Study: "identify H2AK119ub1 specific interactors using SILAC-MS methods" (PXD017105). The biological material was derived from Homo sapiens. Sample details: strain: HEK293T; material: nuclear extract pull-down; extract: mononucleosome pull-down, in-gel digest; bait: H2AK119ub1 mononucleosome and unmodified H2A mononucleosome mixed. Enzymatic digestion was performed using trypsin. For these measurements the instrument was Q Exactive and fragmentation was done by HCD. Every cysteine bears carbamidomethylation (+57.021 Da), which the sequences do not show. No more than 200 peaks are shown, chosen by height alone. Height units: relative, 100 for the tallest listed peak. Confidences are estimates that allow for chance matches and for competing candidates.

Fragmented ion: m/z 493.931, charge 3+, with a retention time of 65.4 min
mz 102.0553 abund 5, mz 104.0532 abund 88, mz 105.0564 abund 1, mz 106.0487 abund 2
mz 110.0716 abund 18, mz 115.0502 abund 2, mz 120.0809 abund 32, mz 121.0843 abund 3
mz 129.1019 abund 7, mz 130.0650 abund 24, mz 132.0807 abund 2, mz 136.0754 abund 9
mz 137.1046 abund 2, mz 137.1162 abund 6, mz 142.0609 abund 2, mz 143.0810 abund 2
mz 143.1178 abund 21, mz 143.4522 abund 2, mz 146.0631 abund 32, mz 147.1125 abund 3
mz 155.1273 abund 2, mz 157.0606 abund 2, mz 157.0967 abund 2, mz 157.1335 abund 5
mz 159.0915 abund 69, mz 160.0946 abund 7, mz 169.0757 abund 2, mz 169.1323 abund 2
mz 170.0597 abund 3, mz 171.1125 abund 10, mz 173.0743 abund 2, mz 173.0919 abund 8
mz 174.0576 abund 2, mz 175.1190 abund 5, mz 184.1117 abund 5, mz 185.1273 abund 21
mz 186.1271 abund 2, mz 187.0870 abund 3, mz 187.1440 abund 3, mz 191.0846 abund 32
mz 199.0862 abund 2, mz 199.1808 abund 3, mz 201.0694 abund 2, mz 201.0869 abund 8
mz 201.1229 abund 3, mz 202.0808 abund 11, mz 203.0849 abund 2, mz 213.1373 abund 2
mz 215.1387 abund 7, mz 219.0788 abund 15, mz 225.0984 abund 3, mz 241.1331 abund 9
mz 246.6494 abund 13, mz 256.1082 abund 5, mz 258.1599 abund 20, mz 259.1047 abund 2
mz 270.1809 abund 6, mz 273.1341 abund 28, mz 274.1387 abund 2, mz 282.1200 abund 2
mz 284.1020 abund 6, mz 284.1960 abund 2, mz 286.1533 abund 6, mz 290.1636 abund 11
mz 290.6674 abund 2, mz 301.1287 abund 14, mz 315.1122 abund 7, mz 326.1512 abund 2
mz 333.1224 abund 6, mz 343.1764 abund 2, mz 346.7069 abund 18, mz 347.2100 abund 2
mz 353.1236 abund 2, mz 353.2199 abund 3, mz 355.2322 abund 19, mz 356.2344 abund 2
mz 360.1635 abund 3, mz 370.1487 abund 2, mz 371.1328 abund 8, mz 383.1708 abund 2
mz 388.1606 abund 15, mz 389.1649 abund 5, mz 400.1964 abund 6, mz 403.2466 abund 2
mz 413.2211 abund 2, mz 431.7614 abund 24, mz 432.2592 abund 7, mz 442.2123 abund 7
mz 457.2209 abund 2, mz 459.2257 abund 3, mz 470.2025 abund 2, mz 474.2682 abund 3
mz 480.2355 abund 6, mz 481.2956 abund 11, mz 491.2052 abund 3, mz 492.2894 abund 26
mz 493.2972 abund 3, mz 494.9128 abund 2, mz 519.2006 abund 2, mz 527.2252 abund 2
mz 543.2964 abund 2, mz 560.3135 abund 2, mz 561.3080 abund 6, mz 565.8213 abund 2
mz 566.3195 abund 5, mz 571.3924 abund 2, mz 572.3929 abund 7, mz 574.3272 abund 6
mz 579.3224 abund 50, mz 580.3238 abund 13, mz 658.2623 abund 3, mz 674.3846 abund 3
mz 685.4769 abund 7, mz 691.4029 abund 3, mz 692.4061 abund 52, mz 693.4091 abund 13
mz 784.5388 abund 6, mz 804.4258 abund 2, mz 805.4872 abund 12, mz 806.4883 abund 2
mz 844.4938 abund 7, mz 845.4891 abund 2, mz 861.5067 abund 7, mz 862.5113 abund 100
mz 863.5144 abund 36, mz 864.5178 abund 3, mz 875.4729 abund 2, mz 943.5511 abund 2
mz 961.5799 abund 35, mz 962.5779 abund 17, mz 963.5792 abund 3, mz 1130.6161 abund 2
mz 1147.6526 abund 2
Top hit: MSNWVGILSHGLR[Label:13C(6)15N(4)]
Probability: 99%
Calculated mass: 1478.7692 Da
Share of listed intensity explained: 75%
Cleavages seen: 10 of 12
Protein match: Poly [ADP-ribose] polymerase 2 (PARP2, Q9UGN5)
Location: 432-444
Taxon: Homo sapiens
Precursor neutral mass: 1478.771 Da
Order not fixed by the main ion series: M1-S2, G11-L12
Assignments:
y8 862.51
immonium M 104.05
immonium W 159.09
y6 692.41
y5 579.32
y8 isotope 863.51
y9 961.58
a2 191.08
int(NW-CO) 273.13
y4 492.29
y8 2+ 431.76
int(GI-CO) 143.12
y1 185.13
int(WV-CO) 258.16
y3 355.23
y6 2+ 346.71
immonium H 110.07
y9 isotope 962.58
b2 219.08
int(SNW) 388.16
int(NW) 301.13
y4 2+ 246.65
y6 isotope 693.41
y5 isotope 580.32
y7 805.49
y9 2+ 481.30
int(SN) 202.08
y5 2+ 290.16
int(GI) 171.11
b3-H2O 315.11
int(VG-CO) 129.10
immonium W isotope 160.09
y8-H2O 844.49
y8 2+ isotope 432.26
y5-H2O 561.31
b3 333.12
int(VGI) 270.18
y10 2+ 574.33
int(NWV) 400.20
int(WV) 286.15
int(SNW) isotope 389.16
int(LS) 201.12
int(SH) 225.10
y9 2nd isotope 963.58
y8 2nd isotope 864.52
y4 isotope 493.30
a4 491.21
b6-NH3 658.26
b4 519.20
y10-NH3 2+ 565.82
int(WVG) 343.18
y7 isotope 806.49
int(SNW-H2O) 370.15
y6 2+ isotope 347.21
y10 1147.65
b2-H2O 201.07
int(GIL) 284.20
int(SN) isotope 203.08
int(NWVG) 457.22
int(SHG) 282.12
y5 2+ isotope 290.67
y3 isotope 356.23
int(VG) 157.10
y7 2+ 403.25
int(NW-CO) isotope 274.14
immonium M isotope 105.06